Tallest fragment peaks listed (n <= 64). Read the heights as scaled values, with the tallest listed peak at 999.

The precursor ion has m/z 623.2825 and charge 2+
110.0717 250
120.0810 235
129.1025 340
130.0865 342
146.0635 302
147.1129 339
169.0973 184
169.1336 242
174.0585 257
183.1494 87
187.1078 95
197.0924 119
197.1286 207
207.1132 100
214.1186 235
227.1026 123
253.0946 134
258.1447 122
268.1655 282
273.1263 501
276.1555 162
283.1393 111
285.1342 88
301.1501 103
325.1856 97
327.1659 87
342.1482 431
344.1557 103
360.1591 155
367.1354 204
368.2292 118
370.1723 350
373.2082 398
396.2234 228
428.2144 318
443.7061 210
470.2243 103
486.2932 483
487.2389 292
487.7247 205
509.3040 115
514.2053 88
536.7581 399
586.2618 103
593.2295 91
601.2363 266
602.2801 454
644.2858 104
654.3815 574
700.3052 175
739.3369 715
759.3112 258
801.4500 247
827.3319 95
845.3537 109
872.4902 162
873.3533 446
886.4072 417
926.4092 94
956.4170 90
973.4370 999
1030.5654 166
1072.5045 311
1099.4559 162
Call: [Acetyl]-MVSFHDNPEK - near certain, 99%
PTMs: acetylation on the N-terminus
Elemental formula: C54H80N14O18S
Intensity explained: 64%
Protein: COP9 signalosome complex subunit 3 (COPS3, Q9UNS2)
Residues: 357-366
Protein's organism: Homo sapiens
Neutral mass: 1244.550 Da
Fragment ions: 973.4370 = y(8)+ | 739.3369 = y(6)+ | 273.1263 = b(2)+ | 602.2801 = y(5)+ | 873.3533 = b(7)+ | 342.1482 = b(3)-H2O+ | 886.4072 = y(7)+ | 536.7581 = y(9)++ | 373.2082 = y(3)+ | 370.1723 = y(6)++ | 130.0865 = y(1)-NH3+ | 129.1025 = y(1)-H2O+ | 147.1129 = y(1)+ | 1072.5045 = y(9)+ | 146.0635 = a(1)+ | 759.3112 = b(6)+ | 174.0585 = b(1)+ | 110.0717 = immonium H | 120.0810 = immonium F | 443.7061 = y(7)++ | 367.1354 = int HDN | 169.0973 = int VS-H2O | 276.1555 = y(2)+ | 1099.4559 = b(9)+ | 360.1591 = b(3)+ | 253.0946 = int HD | 227.1026 = int PE | 258.1447 = y(2)-H2O+ | 644.2858 = b(5)+ | 470.2243 = y(4)-NH3+ | 187.1078 = int VS | 956.4170 = y(8)-NH3+ | 514.2053 = int FHDN | 285.1342 = int FH

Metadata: The sample derives from Homo sapiens. Ion dissociation was performed by HCD.